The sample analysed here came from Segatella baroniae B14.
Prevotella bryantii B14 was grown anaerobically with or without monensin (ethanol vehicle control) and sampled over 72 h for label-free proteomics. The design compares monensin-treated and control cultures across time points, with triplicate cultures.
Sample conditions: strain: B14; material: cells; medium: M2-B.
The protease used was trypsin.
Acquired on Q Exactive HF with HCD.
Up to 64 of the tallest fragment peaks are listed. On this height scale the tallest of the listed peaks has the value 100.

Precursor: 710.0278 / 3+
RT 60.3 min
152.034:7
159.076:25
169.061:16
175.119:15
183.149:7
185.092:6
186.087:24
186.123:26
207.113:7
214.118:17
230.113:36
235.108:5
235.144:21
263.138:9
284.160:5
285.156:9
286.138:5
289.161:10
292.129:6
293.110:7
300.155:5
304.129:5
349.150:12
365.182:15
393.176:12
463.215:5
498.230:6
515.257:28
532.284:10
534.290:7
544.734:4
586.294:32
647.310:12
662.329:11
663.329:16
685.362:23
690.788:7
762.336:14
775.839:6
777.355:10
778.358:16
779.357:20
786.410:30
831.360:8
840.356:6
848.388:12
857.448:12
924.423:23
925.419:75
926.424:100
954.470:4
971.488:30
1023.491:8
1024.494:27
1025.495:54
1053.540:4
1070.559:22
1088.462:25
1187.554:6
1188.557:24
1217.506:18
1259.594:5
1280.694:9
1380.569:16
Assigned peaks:
int ASA	230.113
y5	586.294
y7	786.410
y9	971.488
y4	515.257
a2	186.123
y6	685.362
y10	1070.559
b2	214.118
y1	175.119
b9	848.388
y8	857.448
int YASA	393.176
y2	289.161
b3	285.156
y12	1280.694
b9-17	831.360
int AGY	292.129
y4-17	498.230
y9-17	954.470
y10-17	1053.540
ID: NVAGYASANPIVNATVAPENR
Confidence in the match: 99%
Chemical formula: C91H146N28O31
Theoretical neutral mass: 2127.0709 Da
Cleavages seen: 12 of 20
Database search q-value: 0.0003
From protein: Immunogenic 23 kDa lipoprotein PG3 (PBR_1942, D8DWB4)
Protein's organism: Segatella baroniae
Precursor neutral mass: 2127.062 Da
Residues the ladder does not order: N1-V2, G4-N9, P10-I11, P18-E19
Further peaks fit a co-eluting peptide: GQYVEGLYEYYDDNKDR, 3+, precursor 709.65. Ions: b2 186.087, b3 349.150, y4 532.284, y5 647.310, y6 762.336, y8 1088.462, y9 1217.506, y10 1380.569